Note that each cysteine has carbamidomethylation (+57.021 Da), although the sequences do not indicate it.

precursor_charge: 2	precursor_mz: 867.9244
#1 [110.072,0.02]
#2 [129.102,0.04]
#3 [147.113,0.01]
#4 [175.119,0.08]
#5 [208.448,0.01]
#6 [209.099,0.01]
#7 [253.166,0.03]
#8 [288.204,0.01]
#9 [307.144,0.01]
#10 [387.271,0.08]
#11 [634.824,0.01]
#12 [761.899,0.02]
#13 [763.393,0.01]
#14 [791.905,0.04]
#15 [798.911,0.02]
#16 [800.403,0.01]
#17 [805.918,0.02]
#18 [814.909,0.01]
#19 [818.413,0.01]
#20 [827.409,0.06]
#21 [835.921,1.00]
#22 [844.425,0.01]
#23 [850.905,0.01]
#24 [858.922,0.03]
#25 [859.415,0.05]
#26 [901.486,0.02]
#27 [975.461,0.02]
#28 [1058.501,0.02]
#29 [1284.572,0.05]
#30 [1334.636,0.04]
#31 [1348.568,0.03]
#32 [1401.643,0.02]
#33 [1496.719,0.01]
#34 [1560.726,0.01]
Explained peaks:
- y1, 175.119
- b2-NH3, 253.166
- y3, 387.271
- y7-NH3, 827.409
- p-CH4SO²⁺, 835.921
- y7, 844.425
- p-H2O²⁺, 858.922
- p-NH3²⁺, 859.415
- y8, 975.461
- y9-CH4SO, 1058.501
- b12-CH4SO, 1284.572
- b12, 1348.568
- y13-CH4SO, 1401.643
- b14-CH4SO, 1496.719
- b14, 1560.726
ID: LRASNAM[Oxidation]MNNNDLVR [80%]; else LRASNAMM[Oxidation]NNNDLVR [5%]
Protein: Tropomodulin-1 (TMOD1, P28289)
Position in protein: 326-340
Species: Homo sapiens
Observed mass: 1733.834 Da

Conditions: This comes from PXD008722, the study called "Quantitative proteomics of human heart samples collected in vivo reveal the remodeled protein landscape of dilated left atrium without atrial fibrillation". The sample material stems from Homo sapiens. Sample details: material: right atrium biopsy; clinical group: mitral valve regurgitation; fraction: 7. The proteins underwent trypsin digestion. The fragmentation method was HCD, and the measurements were made on Q Exactive.